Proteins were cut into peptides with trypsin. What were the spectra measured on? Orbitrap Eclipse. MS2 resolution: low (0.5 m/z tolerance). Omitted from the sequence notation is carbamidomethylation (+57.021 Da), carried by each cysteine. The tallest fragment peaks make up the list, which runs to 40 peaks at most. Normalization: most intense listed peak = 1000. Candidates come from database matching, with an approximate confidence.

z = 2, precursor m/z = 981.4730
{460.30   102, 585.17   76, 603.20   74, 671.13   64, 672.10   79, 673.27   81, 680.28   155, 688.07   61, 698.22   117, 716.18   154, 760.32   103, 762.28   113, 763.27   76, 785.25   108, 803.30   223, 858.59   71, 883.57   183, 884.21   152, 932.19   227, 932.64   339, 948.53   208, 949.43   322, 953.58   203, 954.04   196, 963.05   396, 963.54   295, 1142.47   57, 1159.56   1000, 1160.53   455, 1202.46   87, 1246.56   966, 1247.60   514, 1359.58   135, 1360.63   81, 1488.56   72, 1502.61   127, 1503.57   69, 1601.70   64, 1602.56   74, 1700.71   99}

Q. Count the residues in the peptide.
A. Number of residues: 19.

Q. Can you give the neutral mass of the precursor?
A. Applying (m/z − 1.00728) × 2 yields 1960.931 Da.

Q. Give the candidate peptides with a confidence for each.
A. AGSEEEISPNSTSNVVVSR (confidence 99%)

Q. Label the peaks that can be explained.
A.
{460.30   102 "y4", 585.17   76 "b6-H2O", 603.20   74 "b6", 671.13   64 "unknown", 672.10   79 "unknown", 673.27   81 "y6", 680.28   155 "y13^2+", 688.07   61 "unknown", 698.22   117 "b7-H2O", 716.18   154 "b7", 760.32   103 "y7", 762.28   113 "unknown", 763.27   76 "unknown", 785.25   108 "b8-H2O", 803.30   223 "b8", 858.59   71 "unknown", 883.57   183 "unknown", 884.21   152 "unknown", 932.19   227 "unknown", 932.64   339 "unknown", 948.53   208 "y9", 949.43   322 "unknown", 953.58   203 "unknown", 954.04   196 "unknown", 963.05   396 "unknown", 963.54   295 "unknown", 1142.47   57 "y11-NH3", 1159.56   1000 "y11", 1160.53   455 "y11 isotope", 1202.46   87 "b12", 1246.56   966 "y12", 1247.60   514 "y12 isotope", 1359.58   135 "y13", 1360.63   81 "y13 isotope", 1488.56   72 "unknown", 1502.61   127 "b15", 1503.57   69 "b15 isotope", 1601.70   64 "b16", 1602.56   74 "b16 isotope", 1700.71   99 "b17"}

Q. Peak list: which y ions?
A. y4, y6, y7, y9, y11, y12 and y13.

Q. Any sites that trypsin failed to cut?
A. No missed cleavages.

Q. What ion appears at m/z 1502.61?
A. For m/z 1502.61, the assignment is b15: the first 15 residues (AGSEEEISPNSTSNV), charge 1+.

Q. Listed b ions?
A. b6, b7, b8, b12, b15, b16 and b17.